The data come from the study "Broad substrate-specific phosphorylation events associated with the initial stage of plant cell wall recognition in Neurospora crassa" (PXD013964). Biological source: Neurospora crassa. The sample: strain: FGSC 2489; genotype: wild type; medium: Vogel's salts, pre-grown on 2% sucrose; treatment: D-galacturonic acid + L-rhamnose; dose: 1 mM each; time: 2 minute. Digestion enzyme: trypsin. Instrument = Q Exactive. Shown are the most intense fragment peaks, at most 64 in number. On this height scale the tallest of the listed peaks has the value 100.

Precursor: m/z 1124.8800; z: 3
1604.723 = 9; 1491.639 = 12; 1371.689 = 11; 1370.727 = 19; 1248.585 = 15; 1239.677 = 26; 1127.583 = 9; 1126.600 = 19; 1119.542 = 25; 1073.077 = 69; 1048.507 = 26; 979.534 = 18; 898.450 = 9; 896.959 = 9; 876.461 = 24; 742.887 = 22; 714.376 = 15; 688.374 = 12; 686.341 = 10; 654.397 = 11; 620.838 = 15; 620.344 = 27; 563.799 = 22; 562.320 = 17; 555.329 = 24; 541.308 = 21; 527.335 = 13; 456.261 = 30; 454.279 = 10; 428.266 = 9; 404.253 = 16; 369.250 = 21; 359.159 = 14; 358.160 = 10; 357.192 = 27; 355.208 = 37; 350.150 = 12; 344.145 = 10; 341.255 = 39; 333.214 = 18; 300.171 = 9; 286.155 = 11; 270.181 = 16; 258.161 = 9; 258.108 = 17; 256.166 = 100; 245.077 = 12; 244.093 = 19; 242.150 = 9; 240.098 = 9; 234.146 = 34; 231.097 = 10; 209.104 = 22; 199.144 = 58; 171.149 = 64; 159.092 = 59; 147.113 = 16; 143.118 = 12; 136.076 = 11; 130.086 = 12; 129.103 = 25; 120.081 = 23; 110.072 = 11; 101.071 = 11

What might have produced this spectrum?
1. VVGLWVDELQETEQAALNEEAGDSTFSVHAK (prob. 99%)

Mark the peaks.
101.071,Imm-Q
110.072,Imm-H
120.081,Imm-F
129.103,y1-H2O+
130.086,y1-NH3+
147.113,y1+
159.092,Imm-W
171.149,a2+
199.144,b2+
209.104,int HA
231.097,int ET
240.098,int QE-H2O
242.150,int LQ
244.093,int NE
245.077,int DE
256.166,b3+
258.108,int QE
258.161,int WV-CO
270.181,int VGL
286.155,int WV
300.171,int LW
341.255,a4+
344.145,int VDE
355.208,y3+
357.192,int GLW
358.160,int DEL
359.159,int QET
369.250,b4+
454.279,y4+
456.261,int VGLW
527.335,a5+
541.308,y5+
555.329,b5+
654.397,b6+
688.374,y6+
876.461,y8+
1048.507,y10+
1119.542,y11+
1248.585,y12+